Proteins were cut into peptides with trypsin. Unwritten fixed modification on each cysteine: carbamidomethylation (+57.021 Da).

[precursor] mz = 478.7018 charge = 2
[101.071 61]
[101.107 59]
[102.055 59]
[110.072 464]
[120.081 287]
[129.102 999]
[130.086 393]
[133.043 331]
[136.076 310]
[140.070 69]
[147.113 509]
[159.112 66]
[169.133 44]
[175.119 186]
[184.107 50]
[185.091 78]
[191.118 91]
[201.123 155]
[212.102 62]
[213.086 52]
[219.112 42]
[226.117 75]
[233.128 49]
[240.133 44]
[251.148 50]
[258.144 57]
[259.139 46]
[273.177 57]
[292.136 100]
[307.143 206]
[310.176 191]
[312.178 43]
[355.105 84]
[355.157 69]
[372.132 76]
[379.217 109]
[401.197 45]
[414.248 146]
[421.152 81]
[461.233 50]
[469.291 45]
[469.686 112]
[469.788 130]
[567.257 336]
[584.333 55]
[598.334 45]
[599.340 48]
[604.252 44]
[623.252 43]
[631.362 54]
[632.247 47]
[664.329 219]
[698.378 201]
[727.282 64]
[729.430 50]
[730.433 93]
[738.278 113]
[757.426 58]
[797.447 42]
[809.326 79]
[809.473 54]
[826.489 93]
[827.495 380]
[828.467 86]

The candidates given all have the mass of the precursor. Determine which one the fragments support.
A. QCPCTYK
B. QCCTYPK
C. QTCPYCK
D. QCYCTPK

C (QTCPYCK).

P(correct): 95%
Fragment assignments:
m/z 129.102: y1-H2O
m/z 147.113: y1
m/z 130.086: y1-NH3
m/z 567.257: y4
m/z 133.043: imm C(cam)
m/z 136.076: imm Y
m/z 307.143: y2
m/z 421.152: internal CPY
m/z 372.132: b3-H2O
m/z 727.282: y5
m/z 212.102: b2-H2O
m/z 101.071: a1
m/z 101.107: imm K
m/z 213.086: b2-NH3
m/z 632.247: b5-H2O